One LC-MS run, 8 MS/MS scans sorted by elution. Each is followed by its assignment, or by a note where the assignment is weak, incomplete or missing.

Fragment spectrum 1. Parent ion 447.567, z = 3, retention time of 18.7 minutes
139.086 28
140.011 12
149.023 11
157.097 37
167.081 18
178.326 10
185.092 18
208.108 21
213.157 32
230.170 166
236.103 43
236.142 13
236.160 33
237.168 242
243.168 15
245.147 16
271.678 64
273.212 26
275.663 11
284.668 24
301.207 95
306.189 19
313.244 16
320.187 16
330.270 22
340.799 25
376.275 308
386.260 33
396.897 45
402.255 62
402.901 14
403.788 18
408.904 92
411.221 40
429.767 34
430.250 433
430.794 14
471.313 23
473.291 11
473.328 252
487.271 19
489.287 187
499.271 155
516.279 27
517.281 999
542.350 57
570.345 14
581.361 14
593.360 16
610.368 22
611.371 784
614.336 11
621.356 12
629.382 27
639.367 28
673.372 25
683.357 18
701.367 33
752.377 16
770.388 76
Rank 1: (tmt)-AESPSS(ph)PK(tmt) - 99%
PTMs: a TMT 6/10/11-plex tag on the N-terminus, phosphorylation on S6 and a TMT 6/10/11-plex tag on K8
Share of listed intensity explained: 67%
Fragment matches:
517.281 b3
430.250 b2
376.275 y1
473.328 y2
237.168 y2^2+
489.287 a3
230.170 whole tag
499.271 b3-18
301.207 b1
770.388 b6-98
271.678 y3-98^2+
402.255 a2
542.350 y3-98
157.097 internal SP-28
701.367 b5
629.382 y4-98
273.212 a1
673.372 a5
683.357 b5-18
185.092 internal SP
167.081 internal SP-18
614.336 b4

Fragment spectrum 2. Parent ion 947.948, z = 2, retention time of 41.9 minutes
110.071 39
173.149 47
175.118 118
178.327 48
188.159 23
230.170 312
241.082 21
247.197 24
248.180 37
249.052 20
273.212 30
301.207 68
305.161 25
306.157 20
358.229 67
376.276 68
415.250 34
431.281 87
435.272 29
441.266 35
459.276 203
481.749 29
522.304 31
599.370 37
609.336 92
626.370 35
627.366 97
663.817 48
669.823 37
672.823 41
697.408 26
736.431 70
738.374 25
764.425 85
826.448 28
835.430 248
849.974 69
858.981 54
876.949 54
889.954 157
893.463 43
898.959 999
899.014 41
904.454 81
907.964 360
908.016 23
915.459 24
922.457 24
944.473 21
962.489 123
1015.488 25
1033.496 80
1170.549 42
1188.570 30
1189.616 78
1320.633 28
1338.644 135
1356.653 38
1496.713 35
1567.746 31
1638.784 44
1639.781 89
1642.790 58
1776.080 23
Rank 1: (tmt)-AGTPAHES(ph)PQ(deam)SSIFR - 90%
PTMs: a TMT 6/10/11-plex tag on the N-terminus, phosphorylation on S8 and deamidation on Q10
Share of listed intensity explained: 65%
Fragment matches:
898.959 parent-98^2+
230.170 whole tag
835.430 y7
459.276 b3
1338.644 y12-98
962.489 b8-98
175.118 y1
627.366 b5
609.336 y5
431.281 a3
764.425 b6
904.454 y8-98
1033.496 y9-98
736.431 a6
301.207 b1
358.229 b2
893.463 b7
1170.549 y10-98
110.071 immonium H
669.823 y12-98^2+
599.370 a5
1496.713 y14-98
441.266 b3-18
522.304 y4
273.212 a1
435.272 y3
481.749 b8-98^2+
305.161 y2-17
738.374 y6
306.157 internal PAH

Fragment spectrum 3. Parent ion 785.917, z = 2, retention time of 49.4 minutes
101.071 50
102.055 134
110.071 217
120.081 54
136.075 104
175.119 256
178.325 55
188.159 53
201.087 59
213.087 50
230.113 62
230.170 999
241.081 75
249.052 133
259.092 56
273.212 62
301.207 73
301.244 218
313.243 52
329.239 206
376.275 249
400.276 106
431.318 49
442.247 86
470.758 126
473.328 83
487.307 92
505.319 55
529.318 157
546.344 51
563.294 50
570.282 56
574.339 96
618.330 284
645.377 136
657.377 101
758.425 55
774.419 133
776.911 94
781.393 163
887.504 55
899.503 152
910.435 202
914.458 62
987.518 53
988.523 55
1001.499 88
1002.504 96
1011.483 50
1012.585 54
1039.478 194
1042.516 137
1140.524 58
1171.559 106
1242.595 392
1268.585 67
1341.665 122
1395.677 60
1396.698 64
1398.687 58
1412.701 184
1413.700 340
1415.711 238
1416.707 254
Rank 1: (tmt)-VAEQELLDAS(-h2o)ER - 60% or (tmt)-VAEQELLD(-h2o)ASER - 20% or (tmt)-VAEQELLDASE(-h2o)R - 10%
Positional isomers that this scan does not fully resolve.
Fragment matches, assuming the first:
230.170 whole tag
1242.595 y11
175.119 y1
301.244 a1
329.239 b1
529.318 b3
899.503 b6
1042.516 y9
102.055 immonium E
1171.559 y10
400.276 b2
657.377 b4
776.911 parent-18^2+
914.458 y8
1012.585 b7
101.071 immonium Q

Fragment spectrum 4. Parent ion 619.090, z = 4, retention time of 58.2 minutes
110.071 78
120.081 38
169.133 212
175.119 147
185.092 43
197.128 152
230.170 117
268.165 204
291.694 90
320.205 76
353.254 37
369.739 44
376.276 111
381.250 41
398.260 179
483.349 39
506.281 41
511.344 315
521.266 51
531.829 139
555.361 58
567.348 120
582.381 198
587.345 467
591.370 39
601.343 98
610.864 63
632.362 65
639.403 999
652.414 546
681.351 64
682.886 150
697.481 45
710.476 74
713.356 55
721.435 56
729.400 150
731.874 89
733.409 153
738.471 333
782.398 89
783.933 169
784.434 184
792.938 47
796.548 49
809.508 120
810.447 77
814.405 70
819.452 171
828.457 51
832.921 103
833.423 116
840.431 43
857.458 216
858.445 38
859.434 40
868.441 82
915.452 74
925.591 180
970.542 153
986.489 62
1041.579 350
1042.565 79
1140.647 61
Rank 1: (tmt)-PAIAGVATTTSLRADS(ph)PPAVIR - 95%
PTMs: a TMT 6/10/11-plex tag on the N-terminus and phosphorylation on S16
Share of listed intensity explained: 57%
Fragment matches:
639.403 b5
652.414 y6
738.471 b6
511.344 b3
268.165 internal PAV
582.381 b4
784.434 y15-98^2+ isotope
398.260 b2
819.452 b15-17^2+
783.933 y15-98^2+
733.409 y14-98^2+
682.886 y13-98^2+
175.119 y1
809.508 b7
230.170 whole tag
833.423 y15^2+ isotope
832.921 y15^2+
731.874 y13^2+
782.398 y14^2+
868.441 y16^2+
710.476 a6
632.362 y12-98^2+
681.351 y12^2+
555.361 y5
721.435 y7-98
381.250 internal PAVI
859.434 y16-18^2+
483.349 a3

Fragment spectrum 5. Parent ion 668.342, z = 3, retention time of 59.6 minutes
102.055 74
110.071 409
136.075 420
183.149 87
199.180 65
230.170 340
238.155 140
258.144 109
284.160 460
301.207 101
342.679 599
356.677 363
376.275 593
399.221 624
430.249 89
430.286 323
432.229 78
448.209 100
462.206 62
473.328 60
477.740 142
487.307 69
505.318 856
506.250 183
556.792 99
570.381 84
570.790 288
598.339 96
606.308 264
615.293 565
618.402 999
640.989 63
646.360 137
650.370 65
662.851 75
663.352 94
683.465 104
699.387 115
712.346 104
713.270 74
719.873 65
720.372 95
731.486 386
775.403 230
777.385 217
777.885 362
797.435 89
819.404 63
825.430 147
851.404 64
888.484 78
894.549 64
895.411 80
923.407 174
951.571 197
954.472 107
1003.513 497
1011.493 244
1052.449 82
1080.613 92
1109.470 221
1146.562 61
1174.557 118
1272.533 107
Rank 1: (tmt)-SDGGS(ph)PIQ(deam)GYIIEK(tmt) - 90%
PTMs: a TMT 6/10/11-plex tag on the N-terminus, phosphorylation on S5, deamidation on Q8 and a TMT 6/10/11-plex tag on K14
Share of listed intensity explained: 50%
Fragment matches:
618.402 y3
505.318 y2
376.275 y1
615.293 b5-98
136.075 immonium Y
731.486 y4
777.885 y12-17^2+
230.170 whole tag
1011.493 b9-98
1109.470 b9
951.571 y6
923.407 b7
825.430 b7-98
1174.557 b10-98
1272.533 b10
954.472 b8-98
712.346 b6-98
720.372 y10-18^2+
1080.613 y7
1052.449 b8
895.411 a7
432.229 b2
102.055 immonium E
713.270 b5
487.307 y2-18
894.549 y5

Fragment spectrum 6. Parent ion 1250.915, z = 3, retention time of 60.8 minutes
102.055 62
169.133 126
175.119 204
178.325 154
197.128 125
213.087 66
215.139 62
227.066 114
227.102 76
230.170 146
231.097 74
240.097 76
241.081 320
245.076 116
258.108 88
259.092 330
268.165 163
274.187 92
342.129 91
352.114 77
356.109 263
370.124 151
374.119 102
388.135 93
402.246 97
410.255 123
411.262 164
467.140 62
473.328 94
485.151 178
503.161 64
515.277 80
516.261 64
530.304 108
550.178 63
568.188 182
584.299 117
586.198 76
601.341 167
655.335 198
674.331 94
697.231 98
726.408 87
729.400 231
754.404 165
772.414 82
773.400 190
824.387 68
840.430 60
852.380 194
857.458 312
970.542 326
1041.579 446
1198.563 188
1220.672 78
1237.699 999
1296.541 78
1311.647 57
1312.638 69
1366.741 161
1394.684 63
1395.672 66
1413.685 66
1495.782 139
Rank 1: (tmt)-GNNS(ph)AVGSNADLTIEEDEEEEPVALQQAQQVR selected as M+1 - 98%
PTMs: a TMT 6/10/11-plex tag on the N-terminus and phosphorylation on S4
Share of listed intensity explained: 75%
Fragment matches:
1237.699 y11
1041.579 y9
259.092 internal EE
970.542 y8
241.081 internal EE-18
857.458 y7
356.109 internal EED-18
729.400 y6
175.119 y1
655.335 b5-98
852.380 b6
1198.563 b11-98
601.341 y5
754.404 b6-98
268.165 internal PVA
1366.741 y12
370.124 internal EEE-18
230.170 whole tag
1495.782 y13
169.133 internal PV-28
197.128 internal PV
584.299 b4-98
245.076 internal ED
227.066 internal ED-18
530.304 y4
374.119 internal EED
402.246 y3
388.135 internal EEE
274.187 y2
515.277 b3
1296.541 b11
1220.672 y11-17
227.102 internal EP
231.097 internal EE-28
824.387 a6
503.161 internal EEDE
102.055 immonium E
215.139 internal LT
840.430 y7-17
1311.647 b12-98

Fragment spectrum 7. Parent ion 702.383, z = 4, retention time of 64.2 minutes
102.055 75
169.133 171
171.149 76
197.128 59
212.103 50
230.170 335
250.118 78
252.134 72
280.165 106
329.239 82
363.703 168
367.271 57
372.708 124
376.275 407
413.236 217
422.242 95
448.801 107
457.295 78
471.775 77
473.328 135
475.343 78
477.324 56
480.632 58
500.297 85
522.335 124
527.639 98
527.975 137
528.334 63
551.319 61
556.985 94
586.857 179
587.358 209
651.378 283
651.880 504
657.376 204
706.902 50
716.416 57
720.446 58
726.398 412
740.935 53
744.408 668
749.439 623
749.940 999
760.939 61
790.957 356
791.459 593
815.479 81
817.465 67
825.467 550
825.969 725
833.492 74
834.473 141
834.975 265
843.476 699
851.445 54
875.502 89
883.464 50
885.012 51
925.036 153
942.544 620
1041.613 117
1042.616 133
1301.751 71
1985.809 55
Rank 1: (tmt)-VQAESVVVS(ph)TPVQ(deam)EFYK(tmt)K(tmt) - 90%
PTMs: a TMT 6/10/11-plex tag on the N-terminus, phosphorylation on S9, deamidation on Q13, a TMT 6/10/11-plex tag on K17 and a TMT 6/10/11-plex tag on K18
Share of listed intensity explained: 70%
Fragment matches:
749.940 y8^2+ isotope
843.476 b6
744.408 b5
749.439 y8^2+
942.544 b7
791.459 y9-18^2+ isotope
825.467 b6-18
726.398 b5-18
376.275 y1
790.957 y9-18^2+
230.170 whole tag
651.378 y6^2+
834.975 y10-98^2+ isotope
587.358 y5^2+ isotope
657.376 b4
586.857 y5^2+
169.133 internal PV-28
834.473 y10-98^2+
1042.616 b8 isotope
522.335 y4^2+
1041.613 b8
448.801 y3^2+
329.239 b1
815.479 a6
457.295 b2
102.055 immonium E
1301.751 y6
528.334 b3
197.128 internal PV
716.416 a5
367.271 y2^2+
883.464 y10^2+

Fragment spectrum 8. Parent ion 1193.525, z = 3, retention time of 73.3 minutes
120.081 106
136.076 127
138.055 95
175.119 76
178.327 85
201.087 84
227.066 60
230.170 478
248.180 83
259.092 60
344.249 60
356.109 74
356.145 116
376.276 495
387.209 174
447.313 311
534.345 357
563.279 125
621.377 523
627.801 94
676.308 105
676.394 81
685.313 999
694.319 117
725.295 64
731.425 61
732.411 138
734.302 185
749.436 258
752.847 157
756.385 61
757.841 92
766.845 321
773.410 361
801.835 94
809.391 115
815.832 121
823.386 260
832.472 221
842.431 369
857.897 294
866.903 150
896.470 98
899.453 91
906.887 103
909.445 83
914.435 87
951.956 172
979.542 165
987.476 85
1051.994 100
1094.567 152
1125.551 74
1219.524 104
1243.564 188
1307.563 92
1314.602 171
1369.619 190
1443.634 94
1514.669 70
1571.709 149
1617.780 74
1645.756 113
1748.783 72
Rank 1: (tmt)-RGTGGDS(ph)GPEEDYLSLGAEAC(mmts)N(deam)FM(ox)QSSAK(tmt) - 90%
PTMs: a TMT 6/10/11-plex tag on the N-terminus, phosphorylation on S7, methylthio (MMTS) blocking on C21, deamidation on N22, oxidation on M24 and a TMT 6/10/11-plex tag on K29
Share of listed intensity explained: 81%
Fragment matches:
685.313 b12-98^2+
621.377 y4
376.276 y1
230.170 whole tag
842.431 b7-98
773.410 b6
534.345 y3
766.845 b13-98^2+
447.313 y2
823.386 b14-98^2+
749.436 y5
832.472 y6-64
1369.619 b12-98
1243.564 y9-64
734.302 b12^2+
387.209 b6^2+
951.956 b17-98^2+
1314.602 y10-64
979.542 y7-64
1094.567 y8-64
866.903 b15-98^2+
1571.709 y13-64
732.411 y5-17
136.076 immonium Y
563.279 b10-98^2+
815.832 b13^2+
356.145 internal PEE
1645.756 b14-98
120.081 immonium F
1219.524 b22-98^2+
906.887 b15-18^2+
1051.994 b19-98^2+
896.470 y6
627.801 b11-98^2+
1307.563 y9
899.453 b8-98
987.476 b18-98^2+
201.087 internal AE
1125.551 b10-98
1748.783 y14
725.295 b12-18^2+
756.385 b6-17
731.425 y5-18
259.092 internal EE

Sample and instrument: The specimen is from Mus musculus. Sample conditions: strain: C57BL/6J; material: quadriceps muscle; extract: TiO2 phosphopeptide enrichment (acetyl-lysine flow-through); sex: female; mixed groups: young, aged, aged + Corylin, pooled reference. Proteolytic enzyme: trypsin. Acquired on Orbitrap Fusion Lumos.